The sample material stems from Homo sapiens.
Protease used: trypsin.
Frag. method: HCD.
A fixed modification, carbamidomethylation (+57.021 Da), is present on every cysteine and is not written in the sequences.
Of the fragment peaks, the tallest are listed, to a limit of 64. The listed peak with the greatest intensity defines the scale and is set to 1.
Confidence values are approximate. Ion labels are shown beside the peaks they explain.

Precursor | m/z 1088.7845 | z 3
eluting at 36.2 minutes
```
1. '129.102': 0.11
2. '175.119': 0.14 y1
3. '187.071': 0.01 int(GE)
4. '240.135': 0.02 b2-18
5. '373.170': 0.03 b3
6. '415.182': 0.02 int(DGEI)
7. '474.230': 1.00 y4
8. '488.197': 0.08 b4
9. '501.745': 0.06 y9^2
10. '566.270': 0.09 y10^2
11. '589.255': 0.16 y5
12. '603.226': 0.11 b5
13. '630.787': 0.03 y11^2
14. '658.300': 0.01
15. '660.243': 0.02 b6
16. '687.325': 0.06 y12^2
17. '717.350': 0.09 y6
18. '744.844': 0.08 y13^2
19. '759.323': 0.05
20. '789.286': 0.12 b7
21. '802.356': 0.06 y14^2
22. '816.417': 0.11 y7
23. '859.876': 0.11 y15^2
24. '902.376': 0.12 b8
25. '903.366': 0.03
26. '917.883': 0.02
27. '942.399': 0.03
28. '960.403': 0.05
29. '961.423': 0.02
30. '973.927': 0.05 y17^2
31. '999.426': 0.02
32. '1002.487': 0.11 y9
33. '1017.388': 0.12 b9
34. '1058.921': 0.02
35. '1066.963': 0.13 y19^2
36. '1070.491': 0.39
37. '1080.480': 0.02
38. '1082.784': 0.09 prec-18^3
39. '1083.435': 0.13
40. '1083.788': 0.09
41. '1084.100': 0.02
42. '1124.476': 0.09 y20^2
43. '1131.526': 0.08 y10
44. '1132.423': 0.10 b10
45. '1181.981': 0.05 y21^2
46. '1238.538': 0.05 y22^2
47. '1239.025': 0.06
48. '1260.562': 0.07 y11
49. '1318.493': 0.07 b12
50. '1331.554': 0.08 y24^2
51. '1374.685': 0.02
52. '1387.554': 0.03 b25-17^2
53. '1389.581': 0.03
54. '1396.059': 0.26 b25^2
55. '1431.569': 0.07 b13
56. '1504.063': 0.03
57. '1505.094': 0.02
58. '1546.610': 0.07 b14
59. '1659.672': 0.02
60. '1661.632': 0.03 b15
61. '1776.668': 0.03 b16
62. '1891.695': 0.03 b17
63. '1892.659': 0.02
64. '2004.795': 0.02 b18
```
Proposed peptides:
  KEDDDGEIDDGEIDDDDLEEGEVKDPSDR (prob. 99%)
Mods: none | Formula: C129H198N34O65 | Monoisotopic mass: 3263.3233 Da | Precursor mass error: +2.6 ppm | Share of listed intensity explained: 77% | Source protein: Zinc finger CCCH domain-containing protein 18 (ZC3H18, Q86VM9) | Location: 188-216 | Organism: Homo sapiens | Order not fixed by the main ion series: K1-D3, G11-E12, G21-E22, P26-D28